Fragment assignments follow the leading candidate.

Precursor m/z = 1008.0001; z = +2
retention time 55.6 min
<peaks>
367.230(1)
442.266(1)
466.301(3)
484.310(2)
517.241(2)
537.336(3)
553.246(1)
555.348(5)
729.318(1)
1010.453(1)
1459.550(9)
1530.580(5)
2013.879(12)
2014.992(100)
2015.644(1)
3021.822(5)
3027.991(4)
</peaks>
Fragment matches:
517.241 b4
729.318 b6 +PD
1010.453 b9-H2O
2014.992 precursor
Ranking:
1. KDLC(cam)PDTTPLLEDQIEK | possible
Measured neutral mass: 2013.986 Da

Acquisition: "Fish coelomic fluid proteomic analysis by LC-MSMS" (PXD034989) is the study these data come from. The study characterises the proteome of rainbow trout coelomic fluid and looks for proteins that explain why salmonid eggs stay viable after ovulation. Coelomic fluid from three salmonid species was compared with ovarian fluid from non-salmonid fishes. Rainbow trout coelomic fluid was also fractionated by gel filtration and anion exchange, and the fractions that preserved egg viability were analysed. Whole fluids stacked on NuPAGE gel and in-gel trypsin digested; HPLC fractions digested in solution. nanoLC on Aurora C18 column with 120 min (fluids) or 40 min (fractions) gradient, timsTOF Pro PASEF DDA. Proteolysis: trypsin. Data were collected on timsTOF Pro.